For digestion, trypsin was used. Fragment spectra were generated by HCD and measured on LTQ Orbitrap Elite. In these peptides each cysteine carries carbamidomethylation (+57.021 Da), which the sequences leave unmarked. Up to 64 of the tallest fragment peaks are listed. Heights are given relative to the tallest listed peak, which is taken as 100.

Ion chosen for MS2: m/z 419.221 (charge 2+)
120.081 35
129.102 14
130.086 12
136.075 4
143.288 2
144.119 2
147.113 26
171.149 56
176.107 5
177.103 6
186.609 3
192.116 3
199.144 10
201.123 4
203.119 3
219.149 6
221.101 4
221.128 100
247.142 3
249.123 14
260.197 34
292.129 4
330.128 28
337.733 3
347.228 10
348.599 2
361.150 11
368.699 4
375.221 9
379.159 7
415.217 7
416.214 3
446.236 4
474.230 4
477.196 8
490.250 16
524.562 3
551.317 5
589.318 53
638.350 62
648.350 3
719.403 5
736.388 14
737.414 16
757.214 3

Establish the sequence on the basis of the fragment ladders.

The precursor sits at m/z 419.221 with charge 2+, so the neutral mass is 836.427 Da.

From the C-terminus, the y series, with water plus one proton (19.018) as its origin:
y1 147.113: +128.095 = K
y2 260.197: +113.084 = L/I
y3 375.221: +115.024 = D
y4 490.250: +115.029 = D
y5 589.318: +99.068 = V
y6 736.388: +147.070 = F
The last y ion falls 101.05 short of MH+, which corresponds to T

The spectrum matches TFVDDIK, whose calculated mass is 836.428 Da. The ladders do not distinguish L from I.

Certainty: 0.99
Peak labels:
a2	221.128
y5	589.318
imm. F	120.081
y2	260.197
int VDD	330.128
y1	147.113
y4	490.250
y1-H2O	129.102
b2	249.123
y6	736.388
y1-NH3	130.086
y3	375.221
int FVDD	477.196
int FV-CO	219.149
y6 2+	368.699
int FV	247.142